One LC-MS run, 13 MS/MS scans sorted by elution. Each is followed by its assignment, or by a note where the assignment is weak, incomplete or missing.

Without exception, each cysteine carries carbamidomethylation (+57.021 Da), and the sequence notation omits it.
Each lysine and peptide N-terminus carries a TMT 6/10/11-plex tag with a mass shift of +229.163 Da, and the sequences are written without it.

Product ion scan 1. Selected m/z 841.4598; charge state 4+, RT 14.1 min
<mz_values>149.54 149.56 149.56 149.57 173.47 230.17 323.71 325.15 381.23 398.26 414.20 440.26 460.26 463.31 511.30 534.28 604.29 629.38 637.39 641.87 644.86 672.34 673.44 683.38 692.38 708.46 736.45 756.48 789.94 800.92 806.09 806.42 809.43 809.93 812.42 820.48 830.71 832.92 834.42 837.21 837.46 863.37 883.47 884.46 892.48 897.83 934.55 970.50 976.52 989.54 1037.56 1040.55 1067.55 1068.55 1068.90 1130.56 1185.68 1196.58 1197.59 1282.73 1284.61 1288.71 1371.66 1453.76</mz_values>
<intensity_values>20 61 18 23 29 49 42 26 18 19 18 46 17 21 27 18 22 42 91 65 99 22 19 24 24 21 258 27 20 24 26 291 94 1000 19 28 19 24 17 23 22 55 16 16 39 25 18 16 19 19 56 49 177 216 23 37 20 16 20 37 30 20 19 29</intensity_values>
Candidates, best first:
#1 ETPDTSAKPPAETPAQPPVEVN[+0.9840]NKR at M+1 (prob. 60%)
#2 ETPDTSAKPPAETPAQPPVEVNN[+0.9840]KR at M+1 (prob. 5%)
#3 none of these (prob. 35%)
Annotated peaks under the best match: y3++ 323.71, y4++ 381.23, y8 1185.68, y9 1282.73, y9++ 641.87, y12++ 789.94, y17++ 1037.56, b2 460.26, b4 672.34, b8 1288.71, b8++ 644.86, b13++ 892.48, b15++ 976.52, b16++ 1040.55, b13-H2O++ 883.47, cleaved tag 230.17

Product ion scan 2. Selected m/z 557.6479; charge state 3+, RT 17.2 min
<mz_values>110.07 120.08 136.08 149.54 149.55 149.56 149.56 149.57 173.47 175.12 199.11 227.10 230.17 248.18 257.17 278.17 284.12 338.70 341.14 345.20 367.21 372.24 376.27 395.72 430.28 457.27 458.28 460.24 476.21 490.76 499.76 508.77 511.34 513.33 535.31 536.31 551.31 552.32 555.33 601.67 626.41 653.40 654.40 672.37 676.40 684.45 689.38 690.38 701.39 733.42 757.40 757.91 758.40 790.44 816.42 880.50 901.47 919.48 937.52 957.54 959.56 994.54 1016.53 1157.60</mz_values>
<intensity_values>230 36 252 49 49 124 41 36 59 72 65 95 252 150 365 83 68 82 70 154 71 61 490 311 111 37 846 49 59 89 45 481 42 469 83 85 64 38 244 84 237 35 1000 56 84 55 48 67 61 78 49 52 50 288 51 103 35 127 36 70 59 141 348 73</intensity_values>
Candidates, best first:
#1 DIPVPEGGYHK at M+1 (prob. 99%)
Modifications: only the fixed ones
Matched intensity: 79%
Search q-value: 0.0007
Annotated peaks: y1 376.27, y2 513.33, y2++ 257.17, y3 676.40, y3++ 338.70, y4 733.42, y4++ 367.21, y5 790.44, y5++ 395.72, y6 919.48, y6++ 460.24, y7 1016.53, y7++ 508.77, b1 345.20, b2 458.28, b3 555.33, b4 654.40, b6 880.50, b7 937.52, b8 994.54, b9 1157.60, y6-H2O 901.47, y7-H2O++ 499.76, a2 430.28, a4 626.41, parent-H2O+++ 551.31, int PE-CO 199.11, int PE 227.10, int PEG 284.12, int PEGG 341.14, imm(H) 110.07, imm(Y) 136.08, cleaved tag 230.17

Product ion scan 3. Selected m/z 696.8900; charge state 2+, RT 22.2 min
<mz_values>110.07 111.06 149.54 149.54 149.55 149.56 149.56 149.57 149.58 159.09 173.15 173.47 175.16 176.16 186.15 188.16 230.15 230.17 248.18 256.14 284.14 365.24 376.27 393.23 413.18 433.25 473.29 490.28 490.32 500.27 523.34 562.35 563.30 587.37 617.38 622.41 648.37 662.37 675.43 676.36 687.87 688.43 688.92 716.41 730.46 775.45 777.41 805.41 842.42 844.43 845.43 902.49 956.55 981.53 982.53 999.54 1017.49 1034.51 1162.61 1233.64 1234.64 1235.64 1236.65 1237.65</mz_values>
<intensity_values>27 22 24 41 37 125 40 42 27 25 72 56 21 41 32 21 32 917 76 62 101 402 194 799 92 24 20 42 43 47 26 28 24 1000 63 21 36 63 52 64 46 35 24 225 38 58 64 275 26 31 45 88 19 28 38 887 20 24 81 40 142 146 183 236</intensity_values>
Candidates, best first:
#1 YPWEPNK at M+1 (prob. 99%)
Modifications: only the fixed ones
Matched intensity: 72%
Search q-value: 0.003
Annotated peaks: y1 376.27, y2 490.32, y3 587.37, y4 716.41, y5 902.49, y6 999.54, y6++ 500.27, b1 393.23, b2 490.28, b3 676.36, b4 805.41, y2-NH3 473.29, y6-H2O 981.53, a1 365.24, a3 648.37, a4 777.41, parent-NH3++ 687.87, int PW-CO 256.14, int PW 284.14, int PWE 413.18, imm(W) 159.09, cleaved tag 230.17, y6-H2O M+1 982.53

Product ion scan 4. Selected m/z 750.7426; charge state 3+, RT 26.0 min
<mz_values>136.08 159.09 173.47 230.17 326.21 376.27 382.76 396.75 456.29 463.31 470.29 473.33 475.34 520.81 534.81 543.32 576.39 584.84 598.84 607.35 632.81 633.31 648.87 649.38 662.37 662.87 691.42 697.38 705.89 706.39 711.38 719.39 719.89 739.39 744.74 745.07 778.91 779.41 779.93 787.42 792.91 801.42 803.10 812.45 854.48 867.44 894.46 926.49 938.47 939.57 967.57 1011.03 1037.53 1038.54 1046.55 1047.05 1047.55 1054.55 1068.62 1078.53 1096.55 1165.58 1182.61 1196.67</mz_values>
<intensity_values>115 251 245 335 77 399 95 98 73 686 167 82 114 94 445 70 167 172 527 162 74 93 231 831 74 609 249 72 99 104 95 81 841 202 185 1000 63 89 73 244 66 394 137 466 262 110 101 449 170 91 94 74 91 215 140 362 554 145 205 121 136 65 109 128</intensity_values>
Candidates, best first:
#1 STYGTQAGTWLYN[+0.9840]TVK at M+1 (prob. 80%)
#2 none of these (prob. 20%)
Annotated peaks: y1 376.27, y2 475.34, y3 576.39, y4 691.42, y5 854.48, y6 967.57, b5 739.39, b6 867.44, b7 938.47, b9 1096.55, b9-H2O 1078.53, imm(Y) 136.08, imm(W) 159.09, cleaved tag 230.17

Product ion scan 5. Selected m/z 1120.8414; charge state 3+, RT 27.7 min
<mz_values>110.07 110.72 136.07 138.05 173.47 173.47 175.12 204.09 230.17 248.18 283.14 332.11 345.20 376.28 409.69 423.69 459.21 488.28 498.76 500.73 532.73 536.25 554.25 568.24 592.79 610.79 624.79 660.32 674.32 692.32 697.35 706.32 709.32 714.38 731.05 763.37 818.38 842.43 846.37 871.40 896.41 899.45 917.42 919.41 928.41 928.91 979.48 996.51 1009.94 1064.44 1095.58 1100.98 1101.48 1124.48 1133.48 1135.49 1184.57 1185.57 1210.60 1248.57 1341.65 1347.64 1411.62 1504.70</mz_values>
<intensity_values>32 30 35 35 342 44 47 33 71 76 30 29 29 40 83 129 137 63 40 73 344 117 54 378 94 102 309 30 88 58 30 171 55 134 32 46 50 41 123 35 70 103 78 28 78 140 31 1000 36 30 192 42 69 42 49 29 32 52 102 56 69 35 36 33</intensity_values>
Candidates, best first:
#1 DFCGHAM[+15.9949]ALYLTDDYMDVPGGAPEAIER at M+1 (prob. 99%)
Modifications: oxidation on M7
Matched intensity: 72%
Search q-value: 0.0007
Annotated peaks: y1 175.12, y4 488.28, y6 714.38, y8 842.43, y9 899.45, y10 996.51, y10++ 498.76, y11 1095.58, y12 1210.60, y13 1341.65, y14 1504.70, b1 345.20, b4 709.32, b5 846.37, b5++ 423.69, b6 917.42, b6++ 459.21, b7 1064.44, b7++ 532.73, b8 1135.49, b8++ 568.24, b9 1248.57, b9++ 624.79, b10 1411.62, b10++ 706.32, b14++ 928.41, b15++ 1009.94, y6-NH3 697.35, y10-NH3 979.48, b9-CH4SO 1184.57, b14-H2O++ 919.41, a5 818.38, int PGGA 283.14, int TDD 332.11, imm(H) 110.07, imm(Y) 136.07, cleaved tag 230.17, b14++ M+1 928.91, b9-CH4SO M+1 1185.57

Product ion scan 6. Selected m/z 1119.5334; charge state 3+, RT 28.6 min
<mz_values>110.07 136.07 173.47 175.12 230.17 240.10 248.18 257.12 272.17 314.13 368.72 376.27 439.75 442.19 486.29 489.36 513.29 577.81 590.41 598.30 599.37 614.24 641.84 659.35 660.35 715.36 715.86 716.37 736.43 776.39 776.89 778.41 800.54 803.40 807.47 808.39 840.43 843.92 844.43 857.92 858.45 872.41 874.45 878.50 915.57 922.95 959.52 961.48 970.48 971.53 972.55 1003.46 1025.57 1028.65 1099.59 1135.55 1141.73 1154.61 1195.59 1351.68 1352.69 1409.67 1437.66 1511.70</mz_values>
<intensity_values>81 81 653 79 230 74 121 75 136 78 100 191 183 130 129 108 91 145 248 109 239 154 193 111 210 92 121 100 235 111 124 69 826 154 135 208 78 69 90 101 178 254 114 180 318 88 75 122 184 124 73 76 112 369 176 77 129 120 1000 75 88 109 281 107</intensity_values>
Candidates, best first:
#1 ANALHAAFEQM[+15.9949]EGVECGVPQGSMYLFPR at M+2 (prob. 99%)
Modifications: oxidation on M11
Matched intensity: 42%
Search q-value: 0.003
Annotated peaks: y1 175.12, y2 272.17, y8 970.48, y10 1195.59, y10++ 598.30, y12 1351.68, y13 1511.70, b3 486.29, b4 599.37, b5 736.43, b5++ 368.72, b6 807.47, b7 878.50, b7++ 439.75, b8 1025.57, b8++ 513.29, b9 1154.61, b9++ 577.81, b10++ 641.84, b11++ 715.36, b13++ 808.39, b14++ 857.92, imm(H) 110.07, imm(Y) 136.07, cleaved tag 230.17, b11++ M+1 715.86, y12 M+1 1352.69

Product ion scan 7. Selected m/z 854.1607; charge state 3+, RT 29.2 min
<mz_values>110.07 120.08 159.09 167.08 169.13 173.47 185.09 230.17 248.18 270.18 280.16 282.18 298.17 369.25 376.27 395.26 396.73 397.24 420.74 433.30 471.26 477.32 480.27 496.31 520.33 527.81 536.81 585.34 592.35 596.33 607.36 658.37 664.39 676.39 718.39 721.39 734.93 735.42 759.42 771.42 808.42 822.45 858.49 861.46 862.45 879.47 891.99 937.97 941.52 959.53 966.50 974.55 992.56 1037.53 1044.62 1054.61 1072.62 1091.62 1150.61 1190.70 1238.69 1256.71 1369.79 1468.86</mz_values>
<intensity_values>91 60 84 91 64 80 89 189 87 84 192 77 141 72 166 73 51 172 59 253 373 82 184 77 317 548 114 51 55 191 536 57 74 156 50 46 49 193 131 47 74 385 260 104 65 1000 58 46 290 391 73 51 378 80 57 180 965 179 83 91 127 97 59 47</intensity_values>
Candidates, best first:
#1 VGQGSTVTLPSIVVIGSQSSGK at M+1 (prob. 99%)
Modifications: only the fixed ones
Matched intensity: 71%
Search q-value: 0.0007
Annotated peaks: y1 376.27, y2 433.30, y3 520.33, y4 607.36, y5 735.42, y6 822.45, y7 879.47, y8 992.56, y9 1091.62, y10 1190.70, b5 658.37, b6 759.42, b7 858.49, b8 959.53, b9 1072.62, b11 1256.71, b12 1369.79, b13 1468.86, y5-NH3 718.39, y7-H2O 861.46, y7-NH3 862.45, y8-H2O 974.55, b3-H2O 496.31, b8-H2O 941.52, b9-H2O 1054.61, b11-H2O 1238.69, a9 1044.62, int PS-H2O 167.08, int PS 185.09, int VIG 270.18, int LPS-H2O 280.16, int LPS 298.17, int VVIG 369.25, int PSIV 397.24, cleaved tag 230.17

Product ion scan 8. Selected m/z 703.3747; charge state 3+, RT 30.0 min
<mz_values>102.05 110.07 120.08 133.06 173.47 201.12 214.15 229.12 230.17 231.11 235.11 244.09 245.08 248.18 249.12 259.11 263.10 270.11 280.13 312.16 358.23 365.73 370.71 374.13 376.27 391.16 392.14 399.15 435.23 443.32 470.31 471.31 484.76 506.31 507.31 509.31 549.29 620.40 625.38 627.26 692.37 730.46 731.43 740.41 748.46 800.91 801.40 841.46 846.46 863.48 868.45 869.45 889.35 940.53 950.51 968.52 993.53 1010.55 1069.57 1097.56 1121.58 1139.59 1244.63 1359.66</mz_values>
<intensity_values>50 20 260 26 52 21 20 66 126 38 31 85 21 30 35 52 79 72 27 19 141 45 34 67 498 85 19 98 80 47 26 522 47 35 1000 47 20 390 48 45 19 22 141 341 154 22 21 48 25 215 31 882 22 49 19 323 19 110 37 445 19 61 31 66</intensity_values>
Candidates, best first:
#1 QLPGDEVEFDQLMK at M+1 (prob. 99%)
Modifications: only the fixed ones
Matched intensity: 88%
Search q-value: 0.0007
Annotated peaks: y1 376.27, y2 507.31, y3 620.40, y4 748.46, y5 863.48, y6 1010.55, y7 1139.59, b1 358.23, b2 471.31, b4 625.38, b5 740.41, b6 869.45, b7 968.52, b8 1097.56, b9 1244.63, b10 1359.66, y4-NH3 731.43, y5-NH3 846.46, y6-NH3 993.53, y7-H2O 1121.58, b7-H2O 950.51, a2 443.32, a6 841.46, a7 940.53, a8 1069.57, int EV-CO 201.12, int EV 229.12, int FD-CO 235.11, int DQ 244.09, int DE 245.08, int FD 263.10, int PGD 270.11, int FDQ 391.16, int PGDE 399.15, int PGDEVE 627.26, imm(E) 102.05, imm(F) 120.08, cleaved tag 230.17

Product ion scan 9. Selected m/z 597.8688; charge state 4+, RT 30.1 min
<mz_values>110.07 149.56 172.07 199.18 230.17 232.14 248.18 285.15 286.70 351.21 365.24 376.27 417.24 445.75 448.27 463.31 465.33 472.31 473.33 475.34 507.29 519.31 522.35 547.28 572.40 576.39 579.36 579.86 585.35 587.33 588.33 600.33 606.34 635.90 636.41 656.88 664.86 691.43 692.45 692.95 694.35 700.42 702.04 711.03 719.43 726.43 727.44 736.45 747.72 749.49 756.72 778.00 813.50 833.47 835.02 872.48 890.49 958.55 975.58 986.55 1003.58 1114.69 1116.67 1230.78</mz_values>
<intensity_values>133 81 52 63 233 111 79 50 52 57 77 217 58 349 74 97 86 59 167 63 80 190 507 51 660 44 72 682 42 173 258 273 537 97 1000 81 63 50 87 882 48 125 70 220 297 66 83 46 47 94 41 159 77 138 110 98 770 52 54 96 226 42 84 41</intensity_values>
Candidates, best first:
#1 AFASLNGLLIDNKPVK at M+1 (prob. 99%)
Modifications: only the fixed ones
Matched intensity: 73%
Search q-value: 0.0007
Annotated peaks: y1 376.27, y2 475.34, y3 572.40, y3++ 286.70, y4++ 465.33, y5++ 522.35, y6++ 579.86, y7++ 636.41, y8++ 692.95, y9++ 749.49, y10++ 778.00, y11++ 835.02, b2 448.27, b3 519.31, b4 606.34, b5 719.43, b6 833.47, b7 890.49, b8 1003.58, b9 1116.67, b4-H2O 588.33, b7-H2O 872.48, b8-NH3 986.55, a5 691.43, a8 975.58, int NG 172.07, int LNG 285.15, int NK 472.31, int DNK 587.33, int IDNK 700.42, cleaved tag 230.17

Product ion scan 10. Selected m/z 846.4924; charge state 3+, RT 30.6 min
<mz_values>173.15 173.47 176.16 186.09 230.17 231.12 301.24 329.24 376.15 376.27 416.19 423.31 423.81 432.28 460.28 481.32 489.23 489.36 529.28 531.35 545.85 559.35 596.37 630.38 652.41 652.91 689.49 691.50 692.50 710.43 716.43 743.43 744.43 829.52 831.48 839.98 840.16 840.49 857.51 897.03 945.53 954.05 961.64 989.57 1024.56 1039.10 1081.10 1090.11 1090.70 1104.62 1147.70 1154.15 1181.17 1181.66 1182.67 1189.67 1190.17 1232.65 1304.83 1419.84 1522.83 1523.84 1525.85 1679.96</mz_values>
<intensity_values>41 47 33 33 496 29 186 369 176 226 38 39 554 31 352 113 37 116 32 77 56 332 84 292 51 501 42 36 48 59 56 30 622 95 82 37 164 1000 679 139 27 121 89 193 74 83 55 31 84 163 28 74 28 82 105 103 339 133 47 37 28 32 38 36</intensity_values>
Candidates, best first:
#1 VMVANLPYDLTEDKLK at M+1 (prob. 99%)
Modifications: only the fixed ones
Matched intensity: 85%
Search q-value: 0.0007
Annotated peaks: y1 376.27, y2 489.36, y3++ 423.81, y4 961.64, y4++ 481.32, y5++ 545.85, y6++ 596.37, y7++ 652.91, y8 1419.84, y8++ 710.43, y10 1679.96, y10++ 840.49, y11++ 897.03, y12++ 954.05, y13++ 989.57, y14++ 1039.10, y15++ 1104.62, b1 329.24, b2 460.28, b3 559.35, b4 630.38, b5 744.43, b6 857.51, b9 1232.65, b14++ 1024.56, b15++ 1081.10, y10-H2O++ 831.48, y12-NH3++ 945.53, a1 301.24, a2 432.28, a3 531.35, a5 716.43, a6 829.52, parent-H2O+++ 840.16, int AN 186.09, int MV 231.12, int PYD 376.15, int MVAN 416.19, int LPYD 489.23, cleaved tag 230.17

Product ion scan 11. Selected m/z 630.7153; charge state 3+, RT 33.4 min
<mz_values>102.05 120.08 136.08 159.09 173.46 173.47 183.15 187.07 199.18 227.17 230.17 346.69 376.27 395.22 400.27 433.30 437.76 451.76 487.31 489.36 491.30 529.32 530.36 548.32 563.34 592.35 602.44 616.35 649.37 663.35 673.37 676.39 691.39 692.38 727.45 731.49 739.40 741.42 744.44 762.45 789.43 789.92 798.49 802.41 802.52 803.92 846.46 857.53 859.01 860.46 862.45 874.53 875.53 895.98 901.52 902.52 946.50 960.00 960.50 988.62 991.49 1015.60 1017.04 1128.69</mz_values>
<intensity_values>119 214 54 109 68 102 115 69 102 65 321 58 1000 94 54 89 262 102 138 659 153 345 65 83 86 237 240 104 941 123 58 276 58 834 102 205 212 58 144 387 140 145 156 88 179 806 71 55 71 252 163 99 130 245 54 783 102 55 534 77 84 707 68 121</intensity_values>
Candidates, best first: unknown

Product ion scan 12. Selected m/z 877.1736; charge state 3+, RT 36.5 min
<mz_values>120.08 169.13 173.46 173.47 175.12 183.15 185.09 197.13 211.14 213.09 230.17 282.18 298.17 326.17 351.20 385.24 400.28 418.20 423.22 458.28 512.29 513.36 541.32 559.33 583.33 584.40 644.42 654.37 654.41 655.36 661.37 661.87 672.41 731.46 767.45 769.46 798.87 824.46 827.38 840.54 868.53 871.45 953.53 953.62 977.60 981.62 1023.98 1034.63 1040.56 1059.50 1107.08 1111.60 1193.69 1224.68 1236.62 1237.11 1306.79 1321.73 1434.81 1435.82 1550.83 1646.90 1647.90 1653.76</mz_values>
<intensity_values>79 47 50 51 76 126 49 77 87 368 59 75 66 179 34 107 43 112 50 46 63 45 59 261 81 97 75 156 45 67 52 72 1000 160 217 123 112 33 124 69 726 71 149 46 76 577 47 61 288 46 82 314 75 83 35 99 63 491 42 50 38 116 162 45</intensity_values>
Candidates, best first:
#1 DLTIPVIPDLPIASWLAASHLR at M+2 (prob. 99%)
Modifications: only the fixed ones
Matched intensity: 79%
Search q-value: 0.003
Annotated peaks: y1 175.12, y4 512.29, y5 583.33, y6 654.37, y7 767.45, y8 953.53, y9 1040.56, y10 1111.60, y11 1224.68, y12 1321.73, y12++ 661.37, y13 1434.81, y15 1646.90, b2 458.28, b3 559.33, b4 672.41, b5 769.46, b6 868.53, b7 981.62, b9 1193.69, b10 1306.79, b3-H2O 541.32, b4-H2O 654.41, a4 644.42, a6 840.54, a7 953.62, int PV-CO 169.13, int IP-CO 183.15, int PD-CO 185.09, int PV 197.13, int IP 211.14, int PD 213.09, int PIA 282.18, int IPD 326.17, int PDLP 423.22, cleaved tag 230.17, y12++ M+1 661.87, y13 M+1 1435.82, y15 M+1 1647.90

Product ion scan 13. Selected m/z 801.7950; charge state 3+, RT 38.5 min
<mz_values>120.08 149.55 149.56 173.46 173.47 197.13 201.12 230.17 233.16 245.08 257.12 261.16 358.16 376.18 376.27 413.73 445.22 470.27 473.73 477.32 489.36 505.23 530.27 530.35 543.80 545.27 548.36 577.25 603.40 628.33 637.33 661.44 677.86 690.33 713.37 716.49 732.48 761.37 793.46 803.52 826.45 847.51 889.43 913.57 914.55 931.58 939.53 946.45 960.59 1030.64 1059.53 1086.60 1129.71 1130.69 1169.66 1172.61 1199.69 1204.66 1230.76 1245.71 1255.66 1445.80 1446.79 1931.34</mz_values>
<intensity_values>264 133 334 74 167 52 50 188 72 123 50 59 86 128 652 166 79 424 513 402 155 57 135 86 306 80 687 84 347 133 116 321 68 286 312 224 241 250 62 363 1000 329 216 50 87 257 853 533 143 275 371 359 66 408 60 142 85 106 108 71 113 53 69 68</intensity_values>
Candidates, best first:
#1 CDAIAQ[+0.9840]GLITVVQSLNLK at M+1 (prob. 90%)
Modifications: deamidation on Q6
Matched intensity: 30%
Annotated peaks: y1 376.27, y2 489.36, y3 603.40, y4 716.49, y5 803.52, y6 931.58, y7 1030.64, y8 1129.71, y9 1230.76, b2 505.23, b6 889.43, b7 946.45, b8 1059.53, b9 1172.61, y6-H2O 913.57, y6-NH3 914.55, b10-H2O 1255.66, cleaved tag 230.17

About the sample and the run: organism=Thermochaetoides thermophila. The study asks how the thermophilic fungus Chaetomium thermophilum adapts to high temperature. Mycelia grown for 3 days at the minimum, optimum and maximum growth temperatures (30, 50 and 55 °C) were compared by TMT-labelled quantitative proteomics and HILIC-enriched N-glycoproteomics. Recorded for this sample: strain: CGMCC 3.17990; material: mycelium; medium: CCM medium; time: 3 days growth; temperature: 30, 50 and 55 °C mixed in one TMT set; fraction: 10. Enzymatic digestion was performed using trypsin. Mass spectrometer Q Exactive Plus, fragmentation HCD.